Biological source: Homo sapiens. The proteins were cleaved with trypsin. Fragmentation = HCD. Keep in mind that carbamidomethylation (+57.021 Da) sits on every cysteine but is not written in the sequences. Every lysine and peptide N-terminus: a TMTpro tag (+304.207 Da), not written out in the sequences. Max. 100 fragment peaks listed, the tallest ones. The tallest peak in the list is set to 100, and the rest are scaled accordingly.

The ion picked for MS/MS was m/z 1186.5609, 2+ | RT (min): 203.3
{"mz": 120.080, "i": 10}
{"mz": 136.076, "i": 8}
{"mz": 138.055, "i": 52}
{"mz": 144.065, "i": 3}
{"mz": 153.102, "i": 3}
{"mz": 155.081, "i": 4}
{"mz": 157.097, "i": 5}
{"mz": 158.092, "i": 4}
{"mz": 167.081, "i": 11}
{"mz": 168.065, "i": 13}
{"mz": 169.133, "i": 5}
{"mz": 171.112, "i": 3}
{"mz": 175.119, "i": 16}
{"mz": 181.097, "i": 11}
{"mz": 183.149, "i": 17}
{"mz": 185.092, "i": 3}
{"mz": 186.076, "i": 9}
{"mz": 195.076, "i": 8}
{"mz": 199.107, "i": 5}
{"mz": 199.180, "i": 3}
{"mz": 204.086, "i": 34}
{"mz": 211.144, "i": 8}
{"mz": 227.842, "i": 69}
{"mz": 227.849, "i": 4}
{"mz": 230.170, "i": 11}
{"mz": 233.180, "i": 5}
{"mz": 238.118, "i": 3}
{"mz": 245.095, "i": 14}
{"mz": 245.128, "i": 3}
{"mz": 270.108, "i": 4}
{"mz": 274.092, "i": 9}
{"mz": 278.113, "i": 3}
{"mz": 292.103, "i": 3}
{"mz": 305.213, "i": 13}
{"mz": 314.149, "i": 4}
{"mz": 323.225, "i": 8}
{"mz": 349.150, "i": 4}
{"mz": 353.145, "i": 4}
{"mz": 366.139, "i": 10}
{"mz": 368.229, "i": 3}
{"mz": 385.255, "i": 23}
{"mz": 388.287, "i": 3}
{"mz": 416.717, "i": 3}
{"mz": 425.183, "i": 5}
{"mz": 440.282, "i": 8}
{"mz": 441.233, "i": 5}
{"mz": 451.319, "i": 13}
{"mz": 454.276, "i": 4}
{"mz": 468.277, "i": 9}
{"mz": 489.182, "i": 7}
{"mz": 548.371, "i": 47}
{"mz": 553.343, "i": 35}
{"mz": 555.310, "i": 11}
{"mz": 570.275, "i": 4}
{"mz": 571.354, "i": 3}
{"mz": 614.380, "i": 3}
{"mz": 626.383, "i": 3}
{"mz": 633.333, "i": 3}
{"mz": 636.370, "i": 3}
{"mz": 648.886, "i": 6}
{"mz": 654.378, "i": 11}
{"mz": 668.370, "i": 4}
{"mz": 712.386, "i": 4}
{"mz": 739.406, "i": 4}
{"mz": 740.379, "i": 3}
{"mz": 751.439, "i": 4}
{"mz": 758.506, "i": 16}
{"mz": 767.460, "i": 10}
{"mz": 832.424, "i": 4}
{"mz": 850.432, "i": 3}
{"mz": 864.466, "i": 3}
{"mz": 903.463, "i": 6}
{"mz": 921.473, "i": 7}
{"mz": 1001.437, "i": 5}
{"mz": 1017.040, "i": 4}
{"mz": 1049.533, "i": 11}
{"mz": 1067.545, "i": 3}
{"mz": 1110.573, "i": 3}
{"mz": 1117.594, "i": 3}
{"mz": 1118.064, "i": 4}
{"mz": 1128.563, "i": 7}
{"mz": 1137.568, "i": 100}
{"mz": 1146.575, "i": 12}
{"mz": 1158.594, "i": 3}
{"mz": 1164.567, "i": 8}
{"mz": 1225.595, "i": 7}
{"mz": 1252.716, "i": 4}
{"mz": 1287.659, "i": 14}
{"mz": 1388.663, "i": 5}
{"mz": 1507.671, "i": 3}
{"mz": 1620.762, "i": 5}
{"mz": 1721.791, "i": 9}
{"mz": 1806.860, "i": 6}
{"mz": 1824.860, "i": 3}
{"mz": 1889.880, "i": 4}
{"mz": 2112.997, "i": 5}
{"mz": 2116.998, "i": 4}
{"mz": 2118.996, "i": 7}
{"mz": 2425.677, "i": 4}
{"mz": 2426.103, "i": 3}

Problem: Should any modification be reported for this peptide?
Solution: Yes. To report: phosphorylation on S14.

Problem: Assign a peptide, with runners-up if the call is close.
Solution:
  YSVLNNDDYFADVS[Phospho]PLR (99%)

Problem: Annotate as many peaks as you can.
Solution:
p-98^2 1137.568
y5-98 553.343
y3 385.255
y1 175.119
cleaved tag 305.213
b2 555.310
y9-98 1049.533
b3 654.378
b4 767.460
immonium F 120.080
b12 1721.791
b1 468.277
immonium Y 136.076
a1 440.282
y10-98 1164.567
b8 1225.595
y16-98 1806.860
y14-98 1620.762
b9 1388.663
y1-17 158.092
y6-98 668.370
y4-98 454.276
y7-98 739.406
b14-98 1889.880
a3 626.383
b7 1110.573
y3-17 368.229
b3-18 636.370
y13-98 1507.671